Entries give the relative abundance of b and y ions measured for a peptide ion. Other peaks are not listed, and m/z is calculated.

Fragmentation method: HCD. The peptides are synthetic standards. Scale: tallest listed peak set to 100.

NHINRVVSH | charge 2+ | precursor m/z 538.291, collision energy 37
156.077	100	y1+
243.109	8	y2+
252.109	10	b2+
318.172	2	b5++
365.193	1	b3+
367.706	1	b6++
481.270	3	y8++
635.337	3	b5+
711.390	6	y6+
734.406	2	b6+
824.474	9	y7+
833.474	2	b7+

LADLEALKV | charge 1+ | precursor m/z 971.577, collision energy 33
185.128	15	b2+
246.181	50	y2+
300.155	100	b3+
359.265	17	y3+
413.239	22	b4+
430.302	25	y4+
542.282	58	b5+
559.345	11	y5+
613.319	88	b6+
672.429	14	y6+
726.403	13	b7+

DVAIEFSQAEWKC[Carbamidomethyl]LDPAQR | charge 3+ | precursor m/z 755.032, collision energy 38
175.119	10	y1+
215.103	39	b2+
286.140	26	b3+
303.178	2	y2+
374.215	2	y3+
399.224	1	b4+
471.267	100	y4+
494.256	2	y8++
586.294	5	y5+
587.295	3	y9++
687.335	1	y11++
699.378	4	y6+
794.880	2	y13++
859.409	15	y7+
868.415	2	y14++
932.936	2	y15++
987.504	8	y8+
989.478	1	y16++
1173.583	8	y9+
1302.626	4	y10+
1373.663	4	y11+

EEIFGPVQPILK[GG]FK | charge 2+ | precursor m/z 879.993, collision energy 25
147.113	5	y1+
259.092	43	b2+
294.181	18	y2+
372.177	50	b3+
494.303	1	y7++
519.245	13	b4+
536.319	18	y3+
576.266	16	b5+
592.364	31	y9++
620.874	41	y10++
649.403	12	y4+
694.408	79	y11++
750.951	37	y12++
762.487	2	y5+
772.388	10	b7+
815.472	3	y13++
859.540	100	y6+
900.446	17	b8+
987.599	29	y7+
1086.667	5	y8+
1110.583	5	b10+
1183.720	83	y9+
1223.667	6	b11+
1240.741	96	y10+
1387.810	34	y11+
1500.894	3	y12+
1612.873	1	b13+

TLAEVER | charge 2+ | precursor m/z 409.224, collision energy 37
175.119	44	y1+
215.139	18	b2+
286.176	1	b3+
304.162	5	y2+
403.230	27	y3+
532.273	19	y4+
603.310	100	y5+
716.394	6	y6+

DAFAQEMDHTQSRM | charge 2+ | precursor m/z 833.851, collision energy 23
187.071	7	b2+
306.159	9	y2+
334.140	55	b3+
393.191	32	y3+
405.177	43	b4+
521.250	32	y4+
533.235	18	b5+
567.737	5	y9++
622.298	43	y5+
631.766	36	y10++
662.278	30	b6+
667.285	84	y11++
740.819	100	y12++
776.338	95	y13++
793.319	11	b7+
874.384	55	y7+
908.345	11	b8+
1005.424	50	y8+
1045.404	20	b9+
1134.467	50	y9+
1146.452	11	b10+
1262.525	25	y10+
1333.562	14	y11+

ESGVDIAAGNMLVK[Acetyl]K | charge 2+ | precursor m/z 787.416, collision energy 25
147.113	17	y1+
274.103	6	b3+
317.218	30	y2+
373.172	6	b4+
416.287	17	y3+
488.199	9	b5+
529.371	5	y4+
601.283	5	b6+
672.320	8	b7+
743.357	6	b8+
831.476	43	y7+
902.513	61	y8+
973.550	100	y9+
1086.634	23	y10+
1201.661	53	y11+

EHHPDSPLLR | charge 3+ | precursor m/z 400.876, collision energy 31
175.119	33	y1+
249.674	42	y4++
267.109	21	b2+
288.203	51	y2+
293.190	4	y5++
308.627	9	b5++
352.143	1	b6++
399.229	13	y7++
400.670	2	b7++
401.287	70	y3+
404.168	30	b3+
467.759	4	y8++
498.340	100	y4+
585.372	51	y5+
700.399	26	y6+
703.279	4	b6+
797.452	13	y7+

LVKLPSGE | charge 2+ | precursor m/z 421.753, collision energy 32
148.060	20	y1+
205.082	15	y2+
213.160	8	b2+
292.114	9	y3+
389.167	100	y4+
454.339	13	b4+
502.251	20	y5+
630.346	43	y6+
729.414	18	y7+